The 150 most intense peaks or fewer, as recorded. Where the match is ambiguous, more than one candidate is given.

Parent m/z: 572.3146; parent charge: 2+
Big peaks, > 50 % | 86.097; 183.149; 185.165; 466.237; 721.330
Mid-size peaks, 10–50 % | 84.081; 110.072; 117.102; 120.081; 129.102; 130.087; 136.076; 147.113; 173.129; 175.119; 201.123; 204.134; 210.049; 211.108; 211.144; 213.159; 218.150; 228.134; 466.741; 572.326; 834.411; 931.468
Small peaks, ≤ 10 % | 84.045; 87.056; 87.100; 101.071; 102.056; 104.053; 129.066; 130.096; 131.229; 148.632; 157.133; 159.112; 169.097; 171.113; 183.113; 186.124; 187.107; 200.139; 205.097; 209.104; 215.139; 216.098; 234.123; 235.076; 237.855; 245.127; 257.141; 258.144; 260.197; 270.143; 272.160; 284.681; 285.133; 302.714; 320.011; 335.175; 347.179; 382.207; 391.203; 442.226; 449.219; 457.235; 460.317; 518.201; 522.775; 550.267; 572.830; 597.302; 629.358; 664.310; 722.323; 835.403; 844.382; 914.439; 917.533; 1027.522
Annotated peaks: y(1) = 147.113 | y(2) = 204.134 | y(3) = 335.175 | y(4) = 449.219 | y(5) = 550.267 | y(6) = 664.310 | y(7) = 721.330 | y(8) = 834.411 | y(9) = 931.468 | y(9)++ = 466.237 | y(10)++ = 522.775 | b(2) = 213.159 | y(1)-H2O = 129.102 | y(1)-NH3 = 130.087 | y(2)-H2O = 186.124 | y(2)-NH3 = 187.107 | y(9)-NH3 = 914.439 | y(9)-H2O++ = 457.235 | y(10)-NH3 = 1027.522 | a(2) = 185.165 | int LG = 171.113 | int LP-CO = 183.149 | int LP = 211.144 | int NT = 216.098 | int PLGN = 382.207 | int PLGNTN = 597.302 | Imm-K-NH3 = 84.081 | Imm-L/I = 86.097 | Imm-N = 87.056 | Imm-M = 104.053 | Imm-L/I 13C = 87.100 | y(9)++ 13C = 466.741
Best match: VLPLGNTNMGK (0.99)
Modifications: none
Chemical formula: C49H86N14O15S
Monoisotopic mass: 1142.6118 Da
Cleavages seen: 10 of 10
Measured neutral mass: 1142.615 Da

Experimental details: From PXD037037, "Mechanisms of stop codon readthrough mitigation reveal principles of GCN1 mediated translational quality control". Species listed for the study: Caenorhabditis elegans and Homo sapiens. The proteins underwent trypsin digestion. Spectra from Q Exactive HF, fragmentation method HCD.